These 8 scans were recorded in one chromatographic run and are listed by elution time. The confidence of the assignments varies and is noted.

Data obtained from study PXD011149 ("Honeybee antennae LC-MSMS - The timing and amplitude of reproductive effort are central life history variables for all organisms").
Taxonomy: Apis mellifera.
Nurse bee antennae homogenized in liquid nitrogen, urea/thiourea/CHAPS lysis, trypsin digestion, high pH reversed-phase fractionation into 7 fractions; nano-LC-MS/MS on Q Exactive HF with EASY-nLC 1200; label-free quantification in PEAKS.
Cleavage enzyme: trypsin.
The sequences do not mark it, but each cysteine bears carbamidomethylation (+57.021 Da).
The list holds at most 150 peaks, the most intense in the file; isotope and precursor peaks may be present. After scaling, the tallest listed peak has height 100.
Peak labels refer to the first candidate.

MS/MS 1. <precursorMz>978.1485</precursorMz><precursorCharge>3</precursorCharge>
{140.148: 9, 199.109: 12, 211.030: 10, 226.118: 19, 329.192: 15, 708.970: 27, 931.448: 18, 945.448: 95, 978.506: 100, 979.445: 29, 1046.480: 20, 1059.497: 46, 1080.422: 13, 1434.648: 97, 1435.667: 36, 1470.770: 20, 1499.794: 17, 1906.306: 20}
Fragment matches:
1434.65	y12
945.45	y8
226.12	int(QP)
931.45	b8
329.19	y3
199.11	int(TP)
Proposed sequence: STPRPTYQQPTIQPQYTPQYNNPGR (toss-up)

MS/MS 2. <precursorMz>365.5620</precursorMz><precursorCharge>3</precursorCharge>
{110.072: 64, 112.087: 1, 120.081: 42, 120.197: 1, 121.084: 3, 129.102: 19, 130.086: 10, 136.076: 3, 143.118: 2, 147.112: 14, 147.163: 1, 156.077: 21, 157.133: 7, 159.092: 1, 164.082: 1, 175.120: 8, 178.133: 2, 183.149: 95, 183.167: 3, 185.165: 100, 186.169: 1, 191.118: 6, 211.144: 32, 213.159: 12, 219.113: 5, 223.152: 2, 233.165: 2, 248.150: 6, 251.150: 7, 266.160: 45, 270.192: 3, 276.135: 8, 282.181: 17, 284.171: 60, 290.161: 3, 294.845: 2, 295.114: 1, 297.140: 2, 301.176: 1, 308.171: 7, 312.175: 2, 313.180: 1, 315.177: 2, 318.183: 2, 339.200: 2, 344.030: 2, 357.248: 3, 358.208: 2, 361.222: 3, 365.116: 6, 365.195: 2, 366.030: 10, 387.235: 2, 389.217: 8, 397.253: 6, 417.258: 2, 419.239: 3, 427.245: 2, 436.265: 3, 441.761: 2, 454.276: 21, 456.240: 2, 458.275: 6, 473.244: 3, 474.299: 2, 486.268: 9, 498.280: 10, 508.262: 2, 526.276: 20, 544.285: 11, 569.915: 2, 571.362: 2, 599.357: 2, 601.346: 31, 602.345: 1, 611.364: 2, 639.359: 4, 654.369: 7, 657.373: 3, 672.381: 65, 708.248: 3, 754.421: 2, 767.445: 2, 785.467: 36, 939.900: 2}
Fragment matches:
185.17	a2
183.15	int(PL-CO)
672.38	y6
110.07	imm H
284.17	y2
266.16	y2-H2O
120.08	imm F
785.47	y7
211.14	int(PL)
601.35	y5
454.28	y4
129.10	y1-H2O
282.18	int(PLA)
147.11	y1
213.16	b2
130.09	y1-NH3
486.27	int(PLAFG)
276.14	int(AFG)
389.22	int(LAFG)
251.15	int(IH)
308.17	int(GIH)
397.25	y3
191.12	int(AF-CO)
219.11	int(AF)
436.27	y4-H2O
121.08	imm F iso1
294.85	y8+++
599.36	int(PLAFGI)
318.18	int(FGI)
441.76	y8++
301.18	y5++
186.17	a2 iso1
602.35	y5 iso1
Proposed sequence: LVPLAFGIHK (near certain)

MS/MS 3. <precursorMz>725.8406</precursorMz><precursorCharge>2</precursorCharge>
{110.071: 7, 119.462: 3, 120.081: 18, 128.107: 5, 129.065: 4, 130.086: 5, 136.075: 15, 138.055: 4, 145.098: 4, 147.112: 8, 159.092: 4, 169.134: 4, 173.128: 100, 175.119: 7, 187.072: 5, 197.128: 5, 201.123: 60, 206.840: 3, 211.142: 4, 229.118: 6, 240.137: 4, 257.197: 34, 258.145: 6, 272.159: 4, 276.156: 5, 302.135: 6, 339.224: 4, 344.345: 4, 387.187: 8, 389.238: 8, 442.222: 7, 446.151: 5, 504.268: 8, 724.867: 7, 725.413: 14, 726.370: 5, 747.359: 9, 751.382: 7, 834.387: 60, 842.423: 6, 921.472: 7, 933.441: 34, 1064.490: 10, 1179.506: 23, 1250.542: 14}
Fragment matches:
173.13	a2
834.39	y7
201.12	b2
933.44	y8
1179.51	y10
1250.54	y11
1064.49	y9
747.36	y6
389.24	y3
147.11	y1
387.19	b4
504.27	y4
229.12	int(DL)
258.15	y2-H2O
446.15	int(SNED)
276.16	y2
130.09	y1-NH3
187.07	int(AD)
272.16	b3
Proposed sequence: SLADMVSNEDLEK (near certain)

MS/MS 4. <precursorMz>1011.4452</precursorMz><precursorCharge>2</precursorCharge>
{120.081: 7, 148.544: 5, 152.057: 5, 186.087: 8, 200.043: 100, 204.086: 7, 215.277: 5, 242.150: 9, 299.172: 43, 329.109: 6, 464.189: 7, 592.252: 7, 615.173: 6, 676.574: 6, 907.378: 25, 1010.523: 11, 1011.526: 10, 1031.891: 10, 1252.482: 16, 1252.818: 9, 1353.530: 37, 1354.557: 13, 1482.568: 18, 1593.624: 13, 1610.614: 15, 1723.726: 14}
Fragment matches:
299.17	b3
1353.53	y10
907.38	y6
1482.57	y11
1252.48	y9
1610.61	y12
1723.73	y13
1593.62	y12-NH3
242.15	int(LQ)
186.09	b2
464.19	y3
592.25	y4
Proposed sequence: NALLQETSEEWEQCER (near certain)

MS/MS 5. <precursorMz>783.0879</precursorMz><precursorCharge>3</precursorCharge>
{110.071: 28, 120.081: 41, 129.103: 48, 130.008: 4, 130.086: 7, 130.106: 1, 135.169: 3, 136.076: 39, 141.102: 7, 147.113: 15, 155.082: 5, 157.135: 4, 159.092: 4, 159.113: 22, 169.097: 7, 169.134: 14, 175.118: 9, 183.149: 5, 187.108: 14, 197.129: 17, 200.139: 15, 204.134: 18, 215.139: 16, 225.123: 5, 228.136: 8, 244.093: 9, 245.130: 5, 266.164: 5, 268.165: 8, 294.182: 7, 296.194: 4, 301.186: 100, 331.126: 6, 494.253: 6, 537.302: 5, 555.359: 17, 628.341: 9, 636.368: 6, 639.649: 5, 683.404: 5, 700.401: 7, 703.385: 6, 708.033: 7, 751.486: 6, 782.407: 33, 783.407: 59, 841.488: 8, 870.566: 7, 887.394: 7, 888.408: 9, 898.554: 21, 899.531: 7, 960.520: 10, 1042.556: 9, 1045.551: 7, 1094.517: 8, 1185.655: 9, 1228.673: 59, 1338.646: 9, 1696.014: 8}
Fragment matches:
301.19	y3
1228.67	b11
129.10	y1-H2O
120.08	imm F
159.11	a2
898.55	b8
204.13	y2
555.36	b5
147.11	y1
187.11	b2
841.49	y9
268.17	b3-H2O
130.09	y1-NH3
169.10	b2-H2O
331.13	int(TND)
155.08	int(PG)
683.40	y7
245.13	int(PF)
130.11	y1-H2O iso1
Proposed sequence: SVVLRPFVTNDFMTGTPAIPGK (very likely)

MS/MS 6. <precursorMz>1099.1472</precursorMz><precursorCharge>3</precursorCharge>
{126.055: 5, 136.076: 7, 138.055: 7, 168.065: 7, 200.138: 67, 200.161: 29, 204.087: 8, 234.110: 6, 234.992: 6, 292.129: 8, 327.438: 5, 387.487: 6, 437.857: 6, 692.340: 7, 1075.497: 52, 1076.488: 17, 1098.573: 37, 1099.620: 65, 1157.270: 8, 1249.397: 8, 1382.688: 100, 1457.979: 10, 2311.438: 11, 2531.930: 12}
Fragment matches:
1382.69	y11
1075.50	y8
136.08	imm Y
Proposed sequence: LCEATCNNPYSNSELCPPIPCNWEITR (toss-up)

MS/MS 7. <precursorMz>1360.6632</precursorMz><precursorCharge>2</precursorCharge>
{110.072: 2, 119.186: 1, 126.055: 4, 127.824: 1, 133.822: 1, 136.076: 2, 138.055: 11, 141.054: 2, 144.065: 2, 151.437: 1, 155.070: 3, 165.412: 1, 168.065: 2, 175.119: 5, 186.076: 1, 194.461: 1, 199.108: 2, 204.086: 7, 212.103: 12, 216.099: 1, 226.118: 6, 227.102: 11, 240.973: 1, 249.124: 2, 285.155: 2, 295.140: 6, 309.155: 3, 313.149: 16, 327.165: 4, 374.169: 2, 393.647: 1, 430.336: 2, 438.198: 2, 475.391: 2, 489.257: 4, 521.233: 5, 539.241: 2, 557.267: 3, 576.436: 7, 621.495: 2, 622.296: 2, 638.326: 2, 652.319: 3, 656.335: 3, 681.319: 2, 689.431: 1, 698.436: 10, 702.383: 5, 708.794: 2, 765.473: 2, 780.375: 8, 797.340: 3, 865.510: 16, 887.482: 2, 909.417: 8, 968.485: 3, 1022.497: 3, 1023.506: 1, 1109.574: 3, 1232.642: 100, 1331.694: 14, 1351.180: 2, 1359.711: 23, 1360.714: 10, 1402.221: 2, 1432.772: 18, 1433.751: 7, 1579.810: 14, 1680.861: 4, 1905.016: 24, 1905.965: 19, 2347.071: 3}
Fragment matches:
1232.64	y9
1905.97	y15
1432.77	y11
313.15	int(PNT)
1331.69	y10
1579.81	y12
212.10	int(PN)
227.10	int(PE)
909.42	y6
780.38	y5
295.14	int(PNT-H2O)
226.12	int(PQ)
175.12	y1
1680.86	y13
327.17	int(TPQ)
489.26	y3
1022.50	y7
652.32	y4
1109.57	y18++
797.34	b7-H2O
309.16	int(TPQ-H2O)
539.24	int(PEPNT)
374.17	b3
199.11	int(TP)
136.08	imm Y
249.12	a2
438.20	int(PEPN)
216.10	int(NT)
1023.51	y7 iso1
Proposed sequence: EFPEPNTPQTFTVPLLEQYWQR (very likely)

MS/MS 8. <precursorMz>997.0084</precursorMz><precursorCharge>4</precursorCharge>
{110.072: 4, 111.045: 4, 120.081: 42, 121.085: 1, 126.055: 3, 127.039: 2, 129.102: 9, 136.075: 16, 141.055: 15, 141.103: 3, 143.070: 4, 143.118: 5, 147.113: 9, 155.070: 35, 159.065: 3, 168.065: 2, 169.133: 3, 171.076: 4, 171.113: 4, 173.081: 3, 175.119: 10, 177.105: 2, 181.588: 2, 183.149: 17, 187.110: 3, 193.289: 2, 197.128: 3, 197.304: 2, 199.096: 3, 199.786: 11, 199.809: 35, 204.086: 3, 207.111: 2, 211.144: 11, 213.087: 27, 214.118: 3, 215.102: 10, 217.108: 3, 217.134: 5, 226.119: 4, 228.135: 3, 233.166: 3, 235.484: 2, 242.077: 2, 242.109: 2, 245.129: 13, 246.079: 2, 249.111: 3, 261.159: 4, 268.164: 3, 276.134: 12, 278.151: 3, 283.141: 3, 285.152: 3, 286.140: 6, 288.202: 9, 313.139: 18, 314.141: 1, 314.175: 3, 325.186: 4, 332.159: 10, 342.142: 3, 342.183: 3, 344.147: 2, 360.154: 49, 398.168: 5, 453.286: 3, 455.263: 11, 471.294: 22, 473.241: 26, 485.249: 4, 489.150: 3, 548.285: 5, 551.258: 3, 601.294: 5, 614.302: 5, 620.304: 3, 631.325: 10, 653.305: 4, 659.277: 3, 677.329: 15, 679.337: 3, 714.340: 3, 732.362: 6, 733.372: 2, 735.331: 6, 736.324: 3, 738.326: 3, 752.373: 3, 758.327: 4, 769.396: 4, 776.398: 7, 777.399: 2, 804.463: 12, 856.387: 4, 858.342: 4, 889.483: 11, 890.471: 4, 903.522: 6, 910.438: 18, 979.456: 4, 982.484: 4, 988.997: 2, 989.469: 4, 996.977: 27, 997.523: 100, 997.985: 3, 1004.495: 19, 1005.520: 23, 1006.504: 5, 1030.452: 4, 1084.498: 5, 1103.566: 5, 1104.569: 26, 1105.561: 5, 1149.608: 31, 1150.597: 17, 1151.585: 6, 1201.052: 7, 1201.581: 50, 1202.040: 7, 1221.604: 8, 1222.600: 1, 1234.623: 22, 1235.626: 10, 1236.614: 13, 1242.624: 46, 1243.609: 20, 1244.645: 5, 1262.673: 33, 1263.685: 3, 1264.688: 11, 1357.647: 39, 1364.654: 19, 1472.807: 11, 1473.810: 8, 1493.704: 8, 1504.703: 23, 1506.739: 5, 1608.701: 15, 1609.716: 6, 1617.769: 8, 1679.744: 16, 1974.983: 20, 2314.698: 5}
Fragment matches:
1201.58	y11
360.15	int(MDI)
120.08	imm F
1262.67	b12
1149.61	b11
471.29	y4
804.46	b8
1472.81	b14
455.26	int(PIPF)
631.33	y5
147.11	y1
129.10	y1-H2O
1473.81	b14 iso1
732.36	y6
903.52	b9
601.29	y11++
398.17	int(PNAD)
614.30	y5-NH3
325.19	int(LPN)
110.07	imm H
261.16	y2
214.12	b2
1263.69	b12 iso1
285.15	b3
283.14	int(PNA)
733.37	y6 iso1
121.09	imm F iso1
Proposed sequence: VNAIVHGIVMDIPIPFPLPNADACQTPDSGITCPLNK (very likely)
Apparently also in the isolation window: VDVADEEMVDLVEMELR, 2+, precursor 996.47. Ions: y1 175.12, b2 215.10, y2 288.20, y4 548.29, y5 677.33, y6 776.40, y9 1103.57